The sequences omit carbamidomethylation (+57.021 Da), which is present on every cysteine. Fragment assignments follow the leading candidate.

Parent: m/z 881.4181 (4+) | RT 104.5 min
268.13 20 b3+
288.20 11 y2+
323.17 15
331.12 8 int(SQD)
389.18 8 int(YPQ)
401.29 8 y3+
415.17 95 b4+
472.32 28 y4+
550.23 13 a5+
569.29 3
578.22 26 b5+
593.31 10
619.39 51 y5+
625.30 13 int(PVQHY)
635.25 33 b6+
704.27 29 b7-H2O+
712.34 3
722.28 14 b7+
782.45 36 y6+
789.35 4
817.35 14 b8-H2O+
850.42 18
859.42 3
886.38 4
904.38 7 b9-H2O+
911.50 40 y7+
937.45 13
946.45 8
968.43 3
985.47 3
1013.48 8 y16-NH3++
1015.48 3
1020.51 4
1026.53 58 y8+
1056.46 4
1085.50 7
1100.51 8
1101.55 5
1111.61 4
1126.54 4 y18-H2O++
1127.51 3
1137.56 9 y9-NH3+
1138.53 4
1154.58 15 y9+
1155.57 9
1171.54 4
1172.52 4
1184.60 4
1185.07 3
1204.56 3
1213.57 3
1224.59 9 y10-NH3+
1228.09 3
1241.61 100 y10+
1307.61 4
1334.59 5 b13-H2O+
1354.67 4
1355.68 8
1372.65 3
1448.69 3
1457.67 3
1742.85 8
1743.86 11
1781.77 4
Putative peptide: IN[Ammonia-loss]GM[Oxidation]YGSLSFSPVQHYPQYISQDEYFALLR
Posterior probability: 40%

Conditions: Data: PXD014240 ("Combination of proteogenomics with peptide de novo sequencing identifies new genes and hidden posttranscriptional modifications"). Taxonomy: Sordaria macrospora. Conditions of this sample: strain: R19027 (wild type); genotype: wild type; genome: PRJNA391581; material: mycelium; time: 7 days; medium: BMM liquid medium; method: trypsin digestion, pH 8. Peptides were produced with trypsin as the protease.